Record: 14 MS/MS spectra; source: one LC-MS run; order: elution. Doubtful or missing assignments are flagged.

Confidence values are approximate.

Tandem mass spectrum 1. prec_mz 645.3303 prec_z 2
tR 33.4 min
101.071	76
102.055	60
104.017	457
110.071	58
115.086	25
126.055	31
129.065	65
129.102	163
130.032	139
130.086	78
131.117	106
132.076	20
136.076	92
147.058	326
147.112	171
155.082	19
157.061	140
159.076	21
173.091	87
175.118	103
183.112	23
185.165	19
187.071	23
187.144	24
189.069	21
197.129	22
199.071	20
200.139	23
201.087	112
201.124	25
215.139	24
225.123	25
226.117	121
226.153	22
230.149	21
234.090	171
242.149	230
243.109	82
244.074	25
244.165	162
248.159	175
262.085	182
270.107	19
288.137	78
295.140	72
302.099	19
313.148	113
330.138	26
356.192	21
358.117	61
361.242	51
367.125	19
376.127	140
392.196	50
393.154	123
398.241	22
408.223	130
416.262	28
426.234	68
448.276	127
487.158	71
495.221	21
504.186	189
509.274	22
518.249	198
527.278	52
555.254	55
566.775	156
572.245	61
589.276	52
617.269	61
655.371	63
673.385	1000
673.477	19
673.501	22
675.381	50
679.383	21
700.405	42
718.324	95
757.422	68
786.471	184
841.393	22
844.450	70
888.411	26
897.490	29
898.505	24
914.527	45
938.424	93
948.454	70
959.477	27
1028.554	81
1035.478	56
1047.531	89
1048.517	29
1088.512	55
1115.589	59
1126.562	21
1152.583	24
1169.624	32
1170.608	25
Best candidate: C[Propionamide]SNQLPQSITK (strong, 90%)
PTMs: propionamide on C1
Chemical formula: C53H92N16O19S
Cleavages seen: 9 of 10
Peak labels: immonium Q at 101.071, y1-H2O at 129.102, y1-NH3 at 130.086, a1 at 147.058, y1 at 147.112, y2-H2O at 230.149, a2 at 234.090, b2-H2O at 244.074, y2 at 248.159, b2 at 262.085, int. PQS-H2O at 295.140, int. PQS at 313.148, int. SNQ at 330.138, int. NQL at 356.192, b3-H2O at 358.117, y3 at 361.242, b3 at 376.127, int. LPQS at 426.234, y4 at 448.276, b4-NH3 at 487.158, b4 at 504.186, int. PQSIT at 527.278, a5 at 589.276, b5 at 617.269, y6-H2O at 655.371, y6 at 673.385, y7 at 786.471, y8-NH3 at 897.490, y8 at 914.527, y10 at 1115.589

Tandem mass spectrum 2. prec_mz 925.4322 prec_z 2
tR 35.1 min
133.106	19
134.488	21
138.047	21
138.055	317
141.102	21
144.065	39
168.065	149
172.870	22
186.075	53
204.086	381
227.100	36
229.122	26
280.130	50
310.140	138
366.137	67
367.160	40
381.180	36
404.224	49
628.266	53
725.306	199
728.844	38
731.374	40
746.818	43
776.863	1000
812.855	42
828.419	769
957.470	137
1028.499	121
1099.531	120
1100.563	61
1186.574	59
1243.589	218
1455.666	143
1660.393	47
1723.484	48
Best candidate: EPAPPN[Deamidated]GSAAEPPTEAASR (strong, 90%)
PTMs: deamidation on N6
Chemical formula: C77H120N22O31
Cleavages seen: 10 of 18
Peak labels: b2 at 227.100, b3-H2O at 280.130, int. PPN[Deamidated] at 310.140, int. PPN[Deamidated]G at 367.160, y4 at 404.224, y16 2+ at 776.863, y8 at 828.419, y9 at 957.470, y10 at 1028.499, y11 at 1099.531, y12 at 1186.574, y13 at 1243.589, y15 at 1455.666

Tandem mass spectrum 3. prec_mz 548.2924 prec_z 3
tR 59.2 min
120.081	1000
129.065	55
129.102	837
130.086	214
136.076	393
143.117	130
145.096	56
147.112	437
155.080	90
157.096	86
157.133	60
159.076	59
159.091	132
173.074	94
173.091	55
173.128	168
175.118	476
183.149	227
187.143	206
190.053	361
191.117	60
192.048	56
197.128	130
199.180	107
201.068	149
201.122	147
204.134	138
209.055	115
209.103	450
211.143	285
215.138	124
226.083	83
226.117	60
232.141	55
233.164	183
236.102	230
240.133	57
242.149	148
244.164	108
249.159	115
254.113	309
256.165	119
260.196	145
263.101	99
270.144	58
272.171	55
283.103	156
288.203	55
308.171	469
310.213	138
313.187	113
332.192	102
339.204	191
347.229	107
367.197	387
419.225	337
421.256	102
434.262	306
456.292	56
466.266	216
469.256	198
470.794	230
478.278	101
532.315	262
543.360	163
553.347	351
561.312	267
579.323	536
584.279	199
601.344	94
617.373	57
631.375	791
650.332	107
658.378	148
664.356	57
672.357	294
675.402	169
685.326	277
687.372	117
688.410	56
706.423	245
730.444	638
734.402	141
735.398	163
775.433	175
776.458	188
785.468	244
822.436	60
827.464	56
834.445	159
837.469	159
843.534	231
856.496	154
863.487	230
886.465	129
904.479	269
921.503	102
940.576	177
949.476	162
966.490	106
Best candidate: AHVIGTPCSTQISSLK selected as M+1 (very strong, 99%)
PTMs: none
Chemical formula: C70H120N20O23S
Cleavages seen: 13 of 15
Peak labels: y1-H2O at 129.102, y1-NH3 at 130.086, y1 at 147.112, b2 at 209.103, y2 at 260.196, b3 at 308.171, y3 at 347.229, b4 at 421.256, y4 at 434.262, b5 at 478.278, b6-H2O at 561.312, b6 at 579.323, y6 at 675.402, y7 at 776.458, y8 at 863.487, y9-NH3 at 949.476, y9 at 966.490

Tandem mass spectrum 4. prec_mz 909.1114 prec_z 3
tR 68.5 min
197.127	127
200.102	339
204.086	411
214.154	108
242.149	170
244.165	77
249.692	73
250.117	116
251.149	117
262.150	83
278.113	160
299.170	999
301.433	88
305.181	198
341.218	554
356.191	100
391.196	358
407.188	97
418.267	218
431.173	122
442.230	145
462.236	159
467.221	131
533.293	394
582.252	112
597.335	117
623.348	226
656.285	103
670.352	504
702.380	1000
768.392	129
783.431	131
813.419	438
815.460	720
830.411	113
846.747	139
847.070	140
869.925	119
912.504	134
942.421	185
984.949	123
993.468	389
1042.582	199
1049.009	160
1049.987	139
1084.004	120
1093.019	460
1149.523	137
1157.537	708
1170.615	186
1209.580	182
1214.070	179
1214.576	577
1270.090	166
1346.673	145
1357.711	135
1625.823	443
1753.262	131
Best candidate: VAQLEAQCQEPC[Propionamide]KDTVQIHDITGK (very weak, 35%)
Peak labels: b3 at 299.170, y3 at 305.181, int. VQI at 341.218, y4 at 418.267, int. AQLE at 442.230, int. HDIT at 467.221, y5 at 533.293, y6 at 670.352, y7 at 783.431, y14 2+ at 813.419, y17-NH3 2+ at 984.949, y17 2+ at 993.468, y19-H2O 2+ at 1084.004, y19 2+ at 1093.019, y20 2+ at 1157.537, y21 2+ at 1214.070, y14 at 1625.823

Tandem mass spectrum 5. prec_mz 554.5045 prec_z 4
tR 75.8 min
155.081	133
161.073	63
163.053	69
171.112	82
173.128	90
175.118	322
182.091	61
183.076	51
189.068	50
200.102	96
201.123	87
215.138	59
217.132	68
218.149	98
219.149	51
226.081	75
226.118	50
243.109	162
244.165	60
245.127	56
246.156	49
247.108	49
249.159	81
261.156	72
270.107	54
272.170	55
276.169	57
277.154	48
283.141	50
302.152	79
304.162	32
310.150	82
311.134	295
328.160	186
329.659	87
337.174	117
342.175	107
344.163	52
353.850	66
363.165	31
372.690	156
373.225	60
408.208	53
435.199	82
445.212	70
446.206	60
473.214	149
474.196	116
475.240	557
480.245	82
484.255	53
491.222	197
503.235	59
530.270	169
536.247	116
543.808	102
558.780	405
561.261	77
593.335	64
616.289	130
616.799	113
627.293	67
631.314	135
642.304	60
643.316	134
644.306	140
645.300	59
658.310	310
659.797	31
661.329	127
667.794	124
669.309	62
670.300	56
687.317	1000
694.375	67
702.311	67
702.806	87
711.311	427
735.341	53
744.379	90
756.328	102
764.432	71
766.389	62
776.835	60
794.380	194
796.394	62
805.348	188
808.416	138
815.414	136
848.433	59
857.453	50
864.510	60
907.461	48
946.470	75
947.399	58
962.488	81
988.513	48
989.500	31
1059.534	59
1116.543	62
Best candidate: QAQYLGMSCDGPFKPDHYR selected as M+2 (very strong, 99%)
PTMs: none
Chemical formula: C97H141N27O29S2
Cleavages seen: 15 of 18
Peak labels: int. GP at 155.081, int. GM-CO at 161.073, int. LG at 171.112, y1 at 175.118, b2-H2O at 182.091, b2-NH3 at 183.076, int. GM at 189.068, b2 at 200.102, int. PF-CO at 217.132, int. PF at 245.127, int. YL-CO at 249.159, int. DGP at 270.107, int. FK at 276.169, int. YL at 277.154, int. LGM at 302.152, b3-H2O at 310.150, b3-NH3 at 311.134, b3 at 328.160, y5 2+ at 344.163, y8 3+ at 353.850, int. AQY at 363.165, int. PFK at 373.225, y6 2+ at 408.208, b4-H2O at 473.214, b4-NH3 at 474.196, y3 at 475.240, b4 at 491.222, y8 2+ at 530.270, y9 2+ at 558.780, y10 2+ at 616.289, b6-H2O at 643.316, b6-NH3 at 644.306, b6 at 661.329, y11 2+ at 667.794, y5-H2O at 669.309, y5-NH3 at 670.300, y5 at 687.317, y12-H2O 2+ at 702.311, y12-NH3 2+ at 702.806, y12 2+ at 711.311, y13 2+ at 776.835, y14 2+ at 805.348, y6 at 815.414, y7 at 962.488, y8 at 1059.534, y9 at 1116.543

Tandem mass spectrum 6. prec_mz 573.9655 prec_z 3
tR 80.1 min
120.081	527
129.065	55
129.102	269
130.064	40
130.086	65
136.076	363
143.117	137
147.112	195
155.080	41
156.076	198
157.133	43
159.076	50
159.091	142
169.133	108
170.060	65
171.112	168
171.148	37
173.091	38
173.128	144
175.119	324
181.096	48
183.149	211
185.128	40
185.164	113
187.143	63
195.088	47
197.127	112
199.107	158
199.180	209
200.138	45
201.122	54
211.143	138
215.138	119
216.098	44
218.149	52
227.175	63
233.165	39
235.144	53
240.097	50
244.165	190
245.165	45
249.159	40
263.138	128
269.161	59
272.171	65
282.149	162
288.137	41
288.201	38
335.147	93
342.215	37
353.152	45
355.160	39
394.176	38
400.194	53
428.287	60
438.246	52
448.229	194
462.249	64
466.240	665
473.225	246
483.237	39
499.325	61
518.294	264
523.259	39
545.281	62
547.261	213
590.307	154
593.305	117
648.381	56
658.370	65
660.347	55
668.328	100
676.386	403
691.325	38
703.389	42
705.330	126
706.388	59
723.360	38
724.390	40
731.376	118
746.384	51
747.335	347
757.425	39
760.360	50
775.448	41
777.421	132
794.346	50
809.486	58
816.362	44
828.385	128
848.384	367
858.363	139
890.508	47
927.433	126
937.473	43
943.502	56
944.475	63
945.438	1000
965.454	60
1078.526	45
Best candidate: HGGTIPIVPTAEFQD[Dehydrated]R (strong, 85%)
PTMs: dehydration on D15
Chemical formula: C77H118N22O23
Cleavages seen: 11 of 15
Peak labels: immonium F at 120.081, int. TA-H2O at 155.080, int. GT at 159.076, int. VP-CO at 169.133, int. PT-CO at 171.112, int. TA at 173.091, y1 at 175.119, int. PT-H2O at 181.096, int. IP-CO at 183.149, int. TI-CO at 187.143, b2 at 195.088, int. VP at 197.127, int. PT at 199.107, int. IP at 211.143, int. TI at 215.138, int. GGT at 216.098, b6 2+ at 282.149, b4-H2O at 335.147, b4 at 353.152, y3 at 400.194, a5 at 438.246, b5-H2O at 448.229, b5 at 466.240, y8 2+ at 473.225, b6-H2O at 545.281, y4 at 547.261, a7 at 648.381, b7-H2O at 658.370, b7 at 676.386, y6 at 747.335, b8-H2O at 757.425, b8 at 775.448, y7 at 848.384, y8-H2O at 927.433, y8 at 945.438

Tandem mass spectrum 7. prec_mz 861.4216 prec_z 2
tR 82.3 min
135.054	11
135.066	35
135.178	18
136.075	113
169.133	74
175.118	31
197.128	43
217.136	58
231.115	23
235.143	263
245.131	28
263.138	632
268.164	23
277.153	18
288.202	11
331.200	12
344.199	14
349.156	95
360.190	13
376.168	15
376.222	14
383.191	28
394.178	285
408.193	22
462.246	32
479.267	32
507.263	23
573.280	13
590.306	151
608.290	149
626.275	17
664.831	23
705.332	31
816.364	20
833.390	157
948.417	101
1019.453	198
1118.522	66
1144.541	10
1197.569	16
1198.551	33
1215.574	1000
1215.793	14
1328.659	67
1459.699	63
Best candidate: YVMLPVADQDQC[Propionamide]IR (strong, 90%)
PTMs: propionamide on C12
Chemical formula: C74H120N20O23S2
Cleavages seen: 12 of 13
Peak labels: immonium Y at 136.075, int. PV-CO at 169.133, y1 at 175.118, int. PV at 197.128, int. VM at 231.115, a2 at 235.143, b2-H2O at 245.131, b2 at 263.138, int. PVA at 268.164, y2 at 288.202, int. VML at 344.199, b3-H2O at 376.168, int. PVAD at 383.191, b3 at 394.178, y3 at 462.246, a4 at 479.267, b4 at 507.263, y4-NH3 at 573.280, y4 at 590.306, y10 2+ at 608.290, int. PVADQD at 626.275, y11 2+ at 664.831, y5 at 705.332, y6-NH3 at 816.364, y6 at 833.390, y7 at 948.417, y8 at 1019.453, y9 at 1118.522, y10-H2O at 1197.569, y10-NH3 at 1198.551, y10 at 1215.574, y11 at 1328.659, y12 at 1459.699

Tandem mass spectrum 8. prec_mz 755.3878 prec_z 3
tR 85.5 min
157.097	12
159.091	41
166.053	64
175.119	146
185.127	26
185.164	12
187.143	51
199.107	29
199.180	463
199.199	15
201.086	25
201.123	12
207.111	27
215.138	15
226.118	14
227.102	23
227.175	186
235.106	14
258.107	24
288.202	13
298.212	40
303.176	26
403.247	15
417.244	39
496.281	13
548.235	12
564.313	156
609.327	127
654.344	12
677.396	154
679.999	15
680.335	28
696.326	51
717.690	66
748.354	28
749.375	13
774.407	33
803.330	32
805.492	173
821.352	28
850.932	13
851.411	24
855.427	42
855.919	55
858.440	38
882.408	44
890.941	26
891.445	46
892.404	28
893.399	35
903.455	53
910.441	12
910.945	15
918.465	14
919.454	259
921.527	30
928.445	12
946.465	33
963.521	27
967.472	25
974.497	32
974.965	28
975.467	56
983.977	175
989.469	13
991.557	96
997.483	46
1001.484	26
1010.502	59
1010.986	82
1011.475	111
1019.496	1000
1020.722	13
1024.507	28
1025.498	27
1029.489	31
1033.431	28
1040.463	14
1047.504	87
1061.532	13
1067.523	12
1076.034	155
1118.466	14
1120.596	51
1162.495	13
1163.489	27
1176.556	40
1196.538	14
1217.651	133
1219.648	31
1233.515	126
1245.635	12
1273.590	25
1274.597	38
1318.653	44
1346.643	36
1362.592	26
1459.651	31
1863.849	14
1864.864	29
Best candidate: no peptide assigned

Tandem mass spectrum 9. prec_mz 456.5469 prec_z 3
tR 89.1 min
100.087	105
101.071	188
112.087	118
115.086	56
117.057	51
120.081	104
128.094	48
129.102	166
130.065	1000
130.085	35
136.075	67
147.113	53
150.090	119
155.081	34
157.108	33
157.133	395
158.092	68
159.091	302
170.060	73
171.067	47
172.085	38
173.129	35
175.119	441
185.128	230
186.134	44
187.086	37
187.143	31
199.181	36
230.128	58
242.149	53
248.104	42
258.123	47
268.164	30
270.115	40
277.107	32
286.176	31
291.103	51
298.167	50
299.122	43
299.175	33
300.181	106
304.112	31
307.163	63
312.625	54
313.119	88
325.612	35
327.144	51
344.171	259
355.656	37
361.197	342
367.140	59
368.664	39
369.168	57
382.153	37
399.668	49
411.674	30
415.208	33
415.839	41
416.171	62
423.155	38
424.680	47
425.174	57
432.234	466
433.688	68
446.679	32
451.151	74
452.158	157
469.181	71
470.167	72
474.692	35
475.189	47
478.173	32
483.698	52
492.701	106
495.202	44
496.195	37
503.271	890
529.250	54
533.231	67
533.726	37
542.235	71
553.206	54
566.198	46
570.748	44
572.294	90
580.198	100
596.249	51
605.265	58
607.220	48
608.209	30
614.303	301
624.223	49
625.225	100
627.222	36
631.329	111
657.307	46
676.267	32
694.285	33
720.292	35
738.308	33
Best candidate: LATVGELQAAWR + an iron(III) ion in place of three protons (+52.911 Da) (site open) (strong, 90%)
Peak labels: immonium Q at 101.071, immonium R-NH3 at 112.087, y1-H2O at 157.108, a2 at 157.133, y1-NH3 at 158.092, immonium W at 159.091, y1 at 175.119, b2 at 185.128, int. AW-CO at 230.128, int. LQ at 242.149, int. AW at 258.123, b3-H2O at 268.164, b3 at 286.176, y2-NH3 at 344.171, y2 at 361.197, y3-NH3 at 415.208, y3 at 432.234, y4 at 503.271, y5-NH3 at 614.303, b6 at 624.223, y5 at 631.329

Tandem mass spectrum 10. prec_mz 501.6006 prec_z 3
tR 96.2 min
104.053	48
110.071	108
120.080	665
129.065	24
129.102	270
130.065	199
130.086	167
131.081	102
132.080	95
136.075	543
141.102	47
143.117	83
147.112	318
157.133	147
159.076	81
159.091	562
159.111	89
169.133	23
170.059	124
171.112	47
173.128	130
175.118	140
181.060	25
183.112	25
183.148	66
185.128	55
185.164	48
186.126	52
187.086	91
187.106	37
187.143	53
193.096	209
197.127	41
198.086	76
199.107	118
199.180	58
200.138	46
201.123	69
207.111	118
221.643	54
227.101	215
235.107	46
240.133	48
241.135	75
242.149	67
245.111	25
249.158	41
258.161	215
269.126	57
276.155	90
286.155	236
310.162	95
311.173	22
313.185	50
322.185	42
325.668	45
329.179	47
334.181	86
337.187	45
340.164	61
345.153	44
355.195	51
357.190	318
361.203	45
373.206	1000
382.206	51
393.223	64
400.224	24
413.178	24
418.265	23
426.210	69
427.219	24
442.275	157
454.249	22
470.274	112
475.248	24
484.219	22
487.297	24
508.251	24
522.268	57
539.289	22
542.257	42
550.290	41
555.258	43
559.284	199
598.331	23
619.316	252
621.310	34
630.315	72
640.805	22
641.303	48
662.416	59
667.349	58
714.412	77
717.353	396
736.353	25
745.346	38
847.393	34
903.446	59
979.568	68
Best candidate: WVAIQSVSAWPEK selected as M+2 (very strong, 99%)
PTMs: none
Chemical formula: C71H105N17O19
Cleavages seen: 10 of 12
Peak labels: y1-H2O at 129.102, y1-NH3 at 130.086, y1 at 147.112, immonium W at 159.091, y3 2+ at 187.106, a2 at 258.161, y2 at 276.155, b2 at 286.155, int. AIQ at 313.185, int. IQS at 329.179, int. SAW at 345.153, y3-H2O at 355.195, b3 at 357.190, y3 at 373.206, int. WPE at 413.178, b4 at 470.274, int. AWPE at 484.219, y4-NH3 at 542.257, y4 at 559.284, b5 at 598.331, y5 at 630.315, b6-H2O at 667.349, y6 at 717.353, y8 at 903.446

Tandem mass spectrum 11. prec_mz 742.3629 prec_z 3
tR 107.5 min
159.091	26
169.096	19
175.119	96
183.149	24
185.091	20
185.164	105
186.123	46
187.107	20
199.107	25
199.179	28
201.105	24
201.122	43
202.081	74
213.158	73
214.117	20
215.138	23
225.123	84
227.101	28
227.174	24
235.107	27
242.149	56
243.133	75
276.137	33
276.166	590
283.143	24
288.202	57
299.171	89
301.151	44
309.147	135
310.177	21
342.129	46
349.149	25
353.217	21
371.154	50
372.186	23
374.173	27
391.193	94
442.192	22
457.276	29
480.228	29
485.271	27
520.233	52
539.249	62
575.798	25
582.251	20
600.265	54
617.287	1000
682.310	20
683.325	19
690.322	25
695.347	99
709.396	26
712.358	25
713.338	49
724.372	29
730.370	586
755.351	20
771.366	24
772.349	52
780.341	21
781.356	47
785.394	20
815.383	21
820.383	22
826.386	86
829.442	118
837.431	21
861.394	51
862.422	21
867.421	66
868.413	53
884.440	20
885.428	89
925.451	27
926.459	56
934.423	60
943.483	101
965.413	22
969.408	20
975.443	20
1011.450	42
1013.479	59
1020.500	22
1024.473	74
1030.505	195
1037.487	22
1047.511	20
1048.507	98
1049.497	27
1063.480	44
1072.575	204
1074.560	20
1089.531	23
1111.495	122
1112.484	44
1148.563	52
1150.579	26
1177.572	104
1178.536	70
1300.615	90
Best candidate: VSQGLN[Deamidated]GDLYFSNVLPEDTR (strong, 95%)
PTMs: deamidation on N6
Chemical formula: C97H149N25O35
Cleavages seen: 15 of 19
Peak labels: b2-H2O at 169.096, y1 at 175.119, int. VL-CO at 185.164, int. NV-CO at 186.123, b2 at 187.107, int. PE-CO at 199.107, int. SN at 202.081, int. VL at 213.158, int. NV at 214.117, int. PE at 227.101, int. FS at 235.107, y2 at 276.166, int. QGL at 299.171, int. SNV at 301.151, y5 2+ at 309.147, int. PED at 342.129, int. FSN at 349.149, b4 at 372.186, y3 at 391.193, a5 at 457.276, b5 at 485.271, y4 at 520.233, int. DLYF at 539.249, y5-NH3 at 600.265, y5 at 617.287, y6-H2O at 712.358, y6-NH3 at 713.338, y6 at 730.370, b8 at 772.349, y7 at 829.442, b9-H2O at 867.421, b9-NH3 at 868.413, b9 at 885.428, y8-NH3 at 926.459, y8 at 943.483, y9-NH3 at 1013.479, y9 at 1030.505, y10 at 1177.572, b11-NH3 at 1178.536

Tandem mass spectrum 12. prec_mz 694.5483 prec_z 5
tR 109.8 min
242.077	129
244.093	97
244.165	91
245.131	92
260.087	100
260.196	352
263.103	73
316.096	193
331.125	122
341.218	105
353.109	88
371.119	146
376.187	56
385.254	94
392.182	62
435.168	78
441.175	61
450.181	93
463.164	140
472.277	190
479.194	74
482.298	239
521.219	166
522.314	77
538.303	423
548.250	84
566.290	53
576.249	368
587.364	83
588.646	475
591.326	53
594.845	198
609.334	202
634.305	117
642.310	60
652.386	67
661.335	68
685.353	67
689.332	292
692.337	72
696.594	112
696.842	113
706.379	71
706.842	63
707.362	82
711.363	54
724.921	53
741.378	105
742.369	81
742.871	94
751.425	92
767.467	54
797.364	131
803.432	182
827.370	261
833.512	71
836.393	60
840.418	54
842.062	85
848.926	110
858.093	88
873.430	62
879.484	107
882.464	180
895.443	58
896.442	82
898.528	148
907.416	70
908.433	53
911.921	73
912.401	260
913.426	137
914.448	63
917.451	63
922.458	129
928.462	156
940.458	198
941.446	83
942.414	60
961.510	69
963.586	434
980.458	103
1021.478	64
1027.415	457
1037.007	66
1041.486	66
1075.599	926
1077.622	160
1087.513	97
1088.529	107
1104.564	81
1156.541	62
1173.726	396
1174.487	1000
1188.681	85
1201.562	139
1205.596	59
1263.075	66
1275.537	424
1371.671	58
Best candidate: LLQDSGAPDGTLNIIHGQHEAVNFICDHPDIK selected as M+1 (moderate, 80%); else LLQDSGAPDGTLN[Deamidated]IIHGQHEAVNFICDHPDIK (very weak, 10%)
A deamidated peptide is hard to tell from a heavier isotope of the unmodified one.
Peak labels, assuming the first: y2 at 260.196, y4 at 472.277, y5-H2O at 591.326, y5 at 609.334, y11-NH3 2+ at 642.310, b7 at 685.353, y7 at 827.370, y16 2+ at 911.921, y8-H2O at 922.458, y25 3+ at 928.462, y8 at 940.458, y17 2+ at 980.458, y18 2+ at 1037.007, y9 at 1087.513, y10 at 1201.562, y12 at 1371.671

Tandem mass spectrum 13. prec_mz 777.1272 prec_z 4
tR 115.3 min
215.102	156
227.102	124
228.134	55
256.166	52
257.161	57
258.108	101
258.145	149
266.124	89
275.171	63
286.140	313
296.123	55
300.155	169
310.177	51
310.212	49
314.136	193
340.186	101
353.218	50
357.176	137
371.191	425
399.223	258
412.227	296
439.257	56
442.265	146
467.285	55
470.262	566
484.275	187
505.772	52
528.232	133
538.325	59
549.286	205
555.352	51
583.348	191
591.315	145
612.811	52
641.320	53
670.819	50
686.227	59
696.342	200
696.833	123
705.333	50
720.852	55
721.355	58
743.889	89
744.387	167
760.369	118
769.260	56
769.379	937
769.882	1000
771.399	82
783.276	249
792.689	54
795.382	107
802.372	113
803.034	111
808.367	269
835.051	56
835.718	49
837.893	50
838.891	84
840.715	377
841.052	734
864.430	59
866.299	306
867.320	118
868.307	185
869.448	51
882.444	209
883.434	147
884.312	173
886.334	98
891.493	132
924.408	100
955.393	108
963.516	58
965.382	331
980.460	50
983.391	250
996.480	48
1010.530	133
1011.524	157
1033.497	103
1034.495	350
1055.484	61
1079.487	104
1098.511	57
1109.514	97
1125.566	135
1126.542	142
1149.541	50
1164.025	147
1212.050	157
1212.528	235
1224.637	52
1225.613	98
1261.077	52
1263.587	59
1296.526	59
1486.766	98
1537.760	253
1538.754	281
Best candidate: AIVDALPPPCESACTVPTDVDKWFHHQK selected as M+1 (strong, 90%)
PTMs: none
Chemical formula: C139H210N36O41S2
Cleavages seen: 13 of 27
Peak labels: y2-H2O at 257.161, y2-NH3 at 258.145, y2 at 275.171, int. VDA at 286.140, int. PTD-H2O at 296.123, int. DAL at 300.155, int. PTD at 314.136, b4 at 399.223, y3 at 412.227, a5 at 442.265, b5 at 470.262, y7 2+ at 505.772, int. PTDVD at 528.232, y4 at 549.286, a6 at 555.352, b6 at 583.348, y9 2+ at 612.811, y11 2+ at 720.852, y11 2+ 13C at 721.355, y12-H2O 2+ at 760.369, y12 2+ at 769.379, y12 2+ 13C at 769.882, y14 2+ at 869.448, y6 at 882.444, y7 at 1010.530, y18-H2O 2+ at 1055.484, y8 at 1125.566, y9 at 1224.637, y12 at 1537.760, y12 13C at 1538.754

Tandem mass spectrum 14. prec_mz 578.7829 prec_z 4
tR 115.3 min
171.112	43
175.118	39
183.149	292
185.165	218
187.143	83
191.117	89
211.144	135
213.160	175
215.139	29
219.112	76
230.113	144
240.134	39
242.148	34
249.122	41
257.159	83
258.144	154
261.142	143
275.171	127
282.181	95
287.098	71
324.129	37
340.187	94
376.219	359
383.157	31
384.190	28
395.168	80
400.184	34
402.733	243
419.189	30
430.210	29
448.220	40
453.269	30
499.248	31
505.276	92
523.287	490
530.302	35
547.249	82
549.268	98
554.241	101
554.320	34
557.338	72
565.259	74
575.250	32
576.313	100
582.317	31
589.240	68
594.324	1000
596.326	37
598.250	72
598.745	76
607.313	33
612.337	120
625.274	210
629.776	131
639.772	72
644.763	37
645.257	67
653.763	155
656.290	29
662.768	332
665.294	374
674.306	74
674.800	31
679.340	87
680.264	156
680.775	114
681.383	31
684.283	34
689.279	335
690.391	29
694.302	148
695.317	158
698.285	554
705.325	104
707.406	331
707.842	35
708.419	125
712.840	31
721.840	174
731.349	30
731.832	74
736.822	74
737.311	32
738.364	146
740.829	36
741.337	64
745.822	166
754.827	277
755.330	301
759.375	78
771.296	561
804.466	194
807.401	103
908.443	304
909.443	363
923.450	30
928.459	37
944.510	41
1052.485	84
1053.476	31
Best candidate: KGDTFSC[Dioxidation]MVGHEALPLAFTQK (strong, 85%)
PTMs: dioxidation on C7
Chemical formula: C101H158N26O32S2
Cleavages seen: 11 of 20
Peak labels: int. LP-CO at 183.149, int. AF-CO at 191.117, int. LP at 211.144, int. AF at 219.112, int. TQ at 230.113, int. TF at 249.122, y2-H2O at 257.159, y2-NH3 at 258.144, y2 at 275.171, int. ALP at 282.181, int. GHE at 324.129, y3 at 376.219, b4-H2O at 384.190, int. GHEA at 395.168, y7 2+ at 402.733, int. AFTQ at 448.220, y4-H2O at 505.276, y4 at 523.287, b5 at 549.268, y5-H2O at 576.313, b11-H2O 2+ at 589.240, y5 at 594.324, b11 2+ at 598.250, b12-H2O 2+ at 653.763, b12 2+ at 662.768, b13-H2O 2+ at 689.279, b13 2+ at 698.285, y6 at 707.406, b14-H2O 2+ at 745.822, b14 2+ at 754.827, b14 2+ 13C at 755.330, b7 at 771.296, y7 at 804.466

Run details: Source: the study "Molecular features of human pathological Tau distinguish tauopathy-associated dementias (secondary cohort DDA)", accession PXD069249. Taxonomy: Homo sapiens. Sample details: material: brain tissue, Brodmann area 39; extract: sarkosyl-insoluble fraction; clinical group: progressive supranuclear palsy. The peptides result from digestion with trypsin. Which instrument and fragmentation? Q Exactive HF and HCD.